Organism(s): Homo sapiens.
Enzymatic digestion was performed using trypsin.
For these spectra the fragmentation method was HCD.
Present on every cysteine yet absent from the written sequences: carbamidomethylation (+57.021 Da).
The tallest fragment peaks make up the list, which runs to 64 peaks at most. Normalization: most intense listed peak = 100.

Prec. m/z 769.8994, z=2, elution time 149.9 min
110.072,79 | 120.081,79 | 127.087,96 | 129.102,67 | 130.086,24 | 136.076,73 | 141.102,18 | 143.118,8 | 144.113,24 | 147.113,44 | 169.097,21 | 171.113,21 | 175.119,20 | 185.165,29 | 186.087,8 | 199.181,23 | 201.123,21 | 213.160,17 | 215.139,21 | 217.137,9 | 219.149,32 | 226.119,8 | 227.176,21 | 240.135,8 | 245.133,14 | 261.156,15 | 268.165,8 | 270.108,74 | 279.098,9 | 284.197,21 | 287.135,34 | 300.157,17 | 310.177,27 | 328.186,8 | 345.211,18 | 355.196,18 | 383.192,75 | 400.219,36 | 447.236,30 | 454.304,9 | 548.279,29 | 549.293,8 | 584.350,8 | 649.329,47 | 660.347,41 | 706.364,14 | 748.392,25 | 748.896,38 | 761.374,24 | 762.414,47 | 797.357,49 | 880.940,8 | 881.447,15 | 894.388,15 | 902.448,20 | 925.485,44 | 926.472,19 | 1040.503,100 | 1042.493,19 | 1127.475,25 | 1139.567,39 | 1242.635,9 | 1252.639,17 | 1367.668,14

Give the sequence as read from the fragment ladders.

The precursor sits at m/z 769.8994 with charge 2+, so the neutral mass is 1537.784 Da.

We read the y series from the C-terminus, starting from water plus a proton (19.018):
y1 147.113: +128.095 = K
y2 310.177: +163.064 = Y
y3 447.236: +137.059 = H
y4 548.279: +101.043 = T
y5 649.329: +101.050 = T
y6 762.414: +113.085 = L/I
y7 925.485: +163.071 = Y
y8 1040.503: +115.018 = D
y9 1139.567: +99.064 = V
y10 1252.639: +113.072 = L/I
y11 1367.668: +115.029 = D
MH+ minus the last y ion: 171.12 = K with the terminal +43.01

b series, read from the N-terminus, beginning at a proton (1.007):
b ion 287.135: +286.128 = a gap that this step does not resolve
b ion 400.219: +113.084 = L/I

(carb)-KDLVDYITTHYK, calculated mass 1537.778 Da, is the peptide that was matched. Caveat: nothing in these steps tells L from I.

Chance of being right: 0.99
Ion assignments:
- 110.072: imm. H
- 129.102: y1-H2O
- 130.086: y1-NH3
- 136.076: imm. Y
- 144.113: a1
- 147.113: y1
- 185.165: internal-LV-CO
- 213.160: internal-LV
- 215.139: internal-IT
- 270.108: b2-NH3
- 279.098: internal-DY
- 287.135: b2
- 310.177: y2
- 328.186: internal-DLV
- 383.192: b3-NH3
- 400.219: b3
- 447.236: y3
- 548.279: y4
- 649.329: y5
- 761.374: p-NH3 2+
- 762.414: y6
- 925.485: y7
- 1040.503: y8
- 1139.567: y9
- 1252.639: y10
- 1367.668: y11